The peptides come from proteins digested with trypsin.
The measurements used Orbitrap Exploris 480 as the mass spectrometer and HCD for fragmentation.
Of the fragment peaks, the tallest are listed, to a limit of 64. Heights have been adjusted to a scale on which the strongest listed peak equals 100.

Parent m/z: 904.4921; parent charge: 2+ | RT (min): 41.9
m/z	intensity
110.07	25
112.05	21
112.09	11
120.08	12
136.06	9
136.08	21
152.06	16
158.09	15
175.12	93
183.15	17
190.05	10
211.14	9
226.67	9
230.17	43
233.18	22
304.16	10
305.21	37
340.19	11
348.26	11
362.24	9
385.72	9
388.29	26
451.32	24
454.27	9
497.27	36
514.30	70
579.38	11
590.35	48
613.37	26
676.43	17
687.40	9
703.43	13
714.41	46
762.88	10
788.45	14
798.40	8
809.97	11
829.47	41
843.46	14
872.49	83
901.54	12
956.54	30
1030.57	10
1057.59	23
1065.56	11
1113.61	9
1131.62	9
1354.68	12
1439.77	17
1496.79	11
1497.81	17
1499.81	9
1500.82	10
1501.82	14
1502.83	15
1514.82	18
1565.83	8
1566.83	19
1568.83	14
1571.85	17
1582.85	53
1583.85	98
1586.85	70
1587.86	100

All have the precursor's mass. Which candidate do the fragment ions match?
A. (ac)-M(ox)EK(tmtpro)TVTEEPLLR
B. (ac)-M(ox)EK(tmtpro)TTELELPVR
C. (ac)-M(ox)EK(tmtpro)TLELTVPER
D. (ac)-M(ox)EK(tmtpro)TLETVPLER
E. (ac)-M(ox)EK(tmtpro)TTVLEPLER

Select D ((ac)-M(ox)EK(tmtpro)TLETVPLER). A count of matched b and y ions gives 5 for A, 6 for B, 8 for C, 10 for D and 7 for E.

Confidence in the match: 99%
Peak annotations:
- 175.12: y1
- 872.49: p-CH4SO 2+
- 514.30: y4
- 714.41: y6
- 305.21: intact tag
- 497.27: y4-NH3
- 956.54: y8
- 613.37: y5
- 1057.59: y9
- 158.09: y1-NH3
- 788.45: b4-CH4SO
- 843.46: y7
- 901.54: b5-CH4SO
- 340.19: int PLE
- 809.97: y11 2+
- 112.09: imm R-NH3
- 190.05: b1
- 304.16: y2
- 1030.57: b6-CH4SO
- 1131.62: b7-CH4SO
- 687.40: b3-CH4SO